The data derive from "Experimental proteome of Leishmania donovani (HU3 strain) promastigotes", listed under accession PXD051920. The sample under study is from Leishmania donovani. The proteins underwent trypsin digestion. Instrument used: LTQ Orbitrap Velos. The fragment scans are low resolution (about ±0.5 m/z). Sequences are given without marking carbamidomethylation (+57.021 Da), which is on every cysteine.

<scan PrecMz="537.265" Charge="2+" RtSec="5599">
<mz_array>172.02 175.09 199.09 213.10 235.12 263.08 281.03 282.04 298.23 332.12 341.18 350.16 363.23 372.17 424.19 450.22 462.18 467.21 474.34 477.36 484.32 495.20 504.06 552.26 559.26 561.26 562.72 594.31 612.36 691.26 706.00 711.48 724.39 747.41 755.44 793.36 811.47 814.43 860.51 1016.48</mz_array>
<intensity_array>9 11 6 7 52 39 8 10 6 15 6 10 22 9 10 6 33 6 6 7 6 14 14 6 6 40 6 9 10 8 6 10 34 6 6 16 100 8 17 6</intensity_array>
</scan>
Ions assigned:
- 363.23: y3
- 462.18: y4
- 561.26: y5
- 724.39: y6
- 811.47: y7
- 263.08: b2
- 350.16: b3
- 612.36: b5
- 711.48: b6
- 793.36: y7-H2O
- 332.12: b3-H2O
- 495.20: b4-H2O
- 594.31: b5-H2O
- 235.12: a2
Rank 1: DFSYVVTDK
Confidence: 0.99
Runners-up: -
Chemical formula: C49H72N10O17 | Calculated monoisotopic mass: 1072.5077 Da | Bonds covered: 5 of 8 | Source protein: Hypothetical_protein_conserved (CGC20_24385, A0A3S5H5H8) | Location: 96-104 | Taxon: Leishmania donovani | Neutral mass: 1072.515 Da